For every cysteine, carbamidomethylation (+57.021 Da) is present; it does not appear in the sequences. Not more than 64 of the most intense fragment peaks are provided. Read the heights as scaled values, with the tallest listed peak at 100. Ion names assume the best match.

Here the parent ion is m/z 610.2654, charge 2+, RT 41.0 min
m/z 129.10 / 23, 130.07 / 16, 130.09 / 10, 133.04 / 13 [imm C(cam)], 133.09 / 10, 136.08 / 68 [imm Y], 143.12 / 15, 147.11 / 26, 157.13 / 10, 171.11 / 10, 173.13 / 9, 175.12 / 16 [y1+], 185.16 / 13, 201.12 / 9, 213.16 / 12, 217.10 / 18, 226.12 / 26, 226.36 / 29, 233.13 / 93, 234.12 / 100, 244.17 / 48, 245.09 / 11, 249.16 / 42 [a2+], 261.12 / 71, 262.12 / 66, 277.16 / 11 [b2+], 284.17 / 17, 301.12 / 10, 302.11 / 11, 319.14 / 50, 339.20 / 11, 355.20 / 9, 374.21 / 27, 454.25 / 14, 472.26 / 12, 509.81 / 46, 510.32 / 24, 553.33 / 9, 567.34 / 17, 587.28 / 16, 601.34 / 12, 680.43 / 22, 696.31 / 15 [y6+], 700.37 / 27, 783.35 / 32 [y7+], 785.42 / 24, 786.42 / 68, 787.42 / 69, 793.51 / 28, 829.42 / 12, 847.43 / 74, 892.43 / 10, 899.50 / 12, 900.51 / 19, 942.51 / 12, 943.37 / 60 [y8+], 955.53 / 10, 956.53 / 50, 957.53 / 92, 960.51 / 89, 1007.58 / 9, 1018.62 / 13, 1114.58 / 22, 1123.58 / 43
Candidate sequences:
* YLCSGEGMFR [90%]
Modified residues: only the fixed ones
Chemical formula: C52H78N14O16S2
Calculated monoisotopic mass: 1218.5162 Da
Error: +0.1 ppm
Explained intensity: 14%
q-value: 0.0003
From protein: Run domain Beclin-1-interacting and cysteine-rich domain-containing protein (RUBCN, Q92622)
Measured neutral mass: 1218.516 Da
Residues whose order the peaks leave open: Y1-L2, G5-F9

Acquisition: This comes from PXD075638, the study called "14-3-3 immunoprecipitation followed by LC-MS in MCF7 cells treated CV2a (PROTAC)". Sample from Homo sapiens. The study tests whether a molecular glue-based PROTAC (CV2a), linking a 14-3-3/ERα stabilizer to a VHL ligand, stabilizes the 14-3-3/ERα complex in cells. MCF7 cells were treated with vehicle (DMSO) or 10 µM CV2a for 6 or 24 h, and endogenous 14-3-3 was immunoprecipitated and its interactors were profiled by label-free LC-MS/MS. Experimental condition: strain: MCF7; material: cells; extract: pan-14-3-3 immunoprecipitation. The proteins had been digested by trypsin. The mass spectrometer used was Orbitrap Exploris 480, with HCD as the fragmentation method.